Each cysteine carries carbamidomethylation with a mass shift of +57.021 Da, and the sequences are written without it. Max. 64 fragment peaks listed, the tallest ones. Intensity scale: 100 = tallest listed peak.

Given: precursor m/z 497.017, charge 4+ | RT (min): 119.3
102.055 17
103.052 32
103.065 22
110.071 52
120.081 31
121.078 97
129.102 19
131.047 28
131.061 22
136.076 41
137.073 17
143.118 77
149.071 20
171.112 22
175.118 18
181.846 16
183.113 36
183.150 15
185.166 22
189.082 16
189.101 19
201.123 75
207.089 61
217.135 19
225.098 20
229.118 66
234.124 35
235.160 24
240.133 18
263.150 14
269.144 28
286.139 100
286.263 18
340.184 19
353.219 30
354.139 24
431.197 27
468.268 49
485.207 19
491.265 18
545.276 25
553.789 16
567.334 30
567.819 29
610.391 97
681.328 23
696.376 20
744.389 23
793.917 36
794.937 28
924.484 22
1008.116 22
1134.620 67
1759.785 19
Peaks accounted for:
mz,ion
175.118,y1 +R
468.268,y4 +GHV
567.334,y5 +V
696.376,y6 +E
924.484,y8 +EV
1134.620,y10 +PI
567.819,y10(2+)
744.389,y13(2+) +ESH
793.917,y14(2+) +V
229.118,b2 +LD
286.139,b3 +G
340.184,y6-NH3(2+)
201.123,a2
354.139,internal ESH
102.055,immonium E
110.071,immonium H
Sequences that fit:
- LDGLVESHPIEVEVGHVR: 99%
Modified residues: none | Formula: C87H141N25O28 | Intensity explained: 37% | Bond coverage: 10 of 17 | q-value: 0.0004 | Species: Physcomitrium patens | Residues the ladder does not order: L1-D2, E6-H8, P9-I10, E11-V12, G15-V17

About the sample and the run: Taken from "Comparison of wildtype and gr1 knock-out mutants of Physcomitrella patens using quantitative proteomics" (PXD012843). The specimen is from Physcomitrium patens. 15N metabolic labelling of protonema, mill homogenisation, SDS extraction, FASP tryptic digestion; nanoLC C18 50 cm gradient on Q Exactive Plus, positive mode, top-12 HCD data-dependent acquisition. Sample conditions: material: protonema; treatment: low light; mixed genotypes: wild type background (plastid roGFP2 sensor line) and gr1 knockout. Proteolysis: trypsin. Note that fragmentation was by HCD.